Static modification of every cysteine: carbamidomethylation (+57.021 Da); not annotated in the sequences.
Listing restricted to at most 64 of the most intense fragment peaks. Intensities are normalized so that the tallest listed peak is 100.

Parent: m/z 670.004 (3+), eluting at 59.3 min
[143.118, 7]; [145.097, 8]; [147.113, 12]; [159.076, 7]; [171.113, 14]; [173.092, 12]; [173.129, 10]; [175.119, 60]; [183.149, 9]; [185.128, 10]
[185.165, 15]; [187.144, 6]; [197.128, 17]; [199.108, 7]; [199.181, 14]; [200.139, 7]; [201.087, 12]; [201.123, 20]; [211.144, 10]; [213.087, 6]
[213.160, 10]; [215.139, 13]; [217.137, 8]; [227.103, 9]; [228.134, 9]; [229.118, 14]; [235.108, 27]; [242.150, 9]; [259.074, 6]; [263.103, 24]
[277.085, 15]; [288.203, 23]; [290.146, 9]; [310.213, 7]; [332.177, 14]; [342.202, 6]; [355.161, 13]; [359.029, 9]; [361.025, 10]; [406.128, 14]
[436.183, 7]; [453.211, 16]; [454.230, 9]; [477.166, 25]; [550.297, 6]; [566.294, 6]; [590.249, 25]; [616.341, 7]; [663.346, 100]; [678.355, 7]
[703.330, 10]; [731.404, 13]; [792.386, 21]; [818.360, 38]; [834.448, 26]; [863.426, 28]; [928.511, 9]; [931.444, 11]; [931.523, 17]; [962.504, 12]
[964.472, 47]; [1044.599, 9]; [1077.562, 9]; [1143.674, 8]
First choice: M(+15.99)EEALIDILTAEPIYDR
Match probability: 0.99
Other candidates: none close
Formula: C88H142N20O31S; Calculated mass: 2006.9871 Da; Backbone bonds with an ion: 15 of 16; Protein match: Acyl-coenzyme A dehydrogenase (fadE, B6EJU8); Residues the ladder does not order: M1-E2
Peak identities: {"145.097": "TA-CO internal", "173.092": "TA internal", "175.119": "y1", "183.149": "PI-CO internal", "185.128": "AL internal", "187.144": "LT-CO internal", "197.128": "LT-H2O internal", "199.108": "EP-CO internal", "201.087": "EA internal", "201.123": "ID-CO internal", "211.144": "PI internal", "213.087": "b2-CH4SO", "215.139": "LT internal", "227.103": "EP internal", "229.118": "ID internal", "259.074": "b2-H2O", "277.085": "b2", "290.146": "y2", "332.177": "y5²⁺", "342.202": "LID internal", "406.128": "b3", "436.183": "y3-NH3", "453.211": "y3", "477.166": "b4", "566.294": "y4", "590.249": "b5", "663.346": "y5", "703.330": "b6", "792.386": "y6", "818.360": "b7", "863.426": "y7", "931.444": "b8", "964.472": "y8", "1077.562": "y9"}

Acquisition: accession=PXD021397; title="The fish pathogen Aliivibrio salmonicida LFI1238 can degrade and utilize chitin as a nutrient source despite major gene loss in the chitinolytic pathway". organism=Aliivibrio salmonicida LFI1238. Conditions of this sample: strain: LFI1238; medium: minimal medium with 1% beta-chitin as sole carbon source; time: mid-exponential phase. Protein cleavage by trypsin. Note that the data were acquired on Q Exactive with HCD fragmentation.